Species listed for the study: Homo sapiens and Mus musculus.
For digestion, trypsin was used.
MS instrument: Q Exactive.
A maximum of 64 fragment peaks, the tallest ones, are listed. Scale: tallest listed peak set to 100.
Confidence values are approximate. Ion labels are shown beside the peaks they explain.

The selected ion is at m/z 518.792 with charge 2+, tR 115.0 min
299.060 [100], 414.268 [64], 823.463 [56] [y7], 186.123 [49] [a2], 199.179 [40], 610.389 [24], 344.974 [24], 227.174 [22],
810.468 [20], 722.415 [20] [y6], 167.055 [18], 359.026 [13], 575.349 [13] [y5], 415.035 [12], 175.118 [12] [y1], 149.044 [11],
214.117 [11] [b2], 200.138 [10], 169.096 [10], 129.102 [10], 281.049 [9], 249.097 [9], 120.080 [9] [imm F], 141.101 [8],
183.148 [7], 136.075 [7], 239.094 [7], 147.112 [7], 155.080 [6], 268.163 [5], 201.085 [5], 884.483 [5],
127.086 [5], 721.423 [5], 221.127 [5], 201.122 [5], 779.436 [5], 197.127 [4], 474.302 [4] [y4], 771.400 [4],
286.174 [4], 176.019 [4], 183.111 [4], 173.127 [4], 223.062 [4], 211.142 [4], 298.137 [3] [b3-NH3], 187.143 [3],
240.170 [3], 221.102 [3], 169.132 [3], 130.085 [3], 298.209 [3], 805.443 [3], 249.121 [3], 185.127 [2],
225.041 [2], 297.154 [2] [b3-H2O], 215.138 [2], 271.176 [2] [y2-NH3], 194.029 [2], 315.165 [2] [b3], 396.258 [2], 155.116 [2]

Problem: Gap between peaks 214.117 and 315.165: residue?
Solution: The spacing comes out at 101.048. That corresponds to threonine (T), residue mass 101.048.

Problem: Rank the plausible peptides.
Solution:
- NVTFTSVIR 99%

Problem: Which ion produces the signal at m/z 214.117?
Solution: m/z 214.117 corresponds to b2, i.e. the first 2 residues (NV), charge 1+.

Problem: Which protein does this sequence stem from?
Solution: Titin (TTN, Q8WZ42, Homo sapiens), residues 6836 to 6844.

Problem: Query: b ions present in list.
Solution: b2 and b3.

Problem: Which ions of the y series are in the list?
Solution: y1, y4, y5, y6 and y7.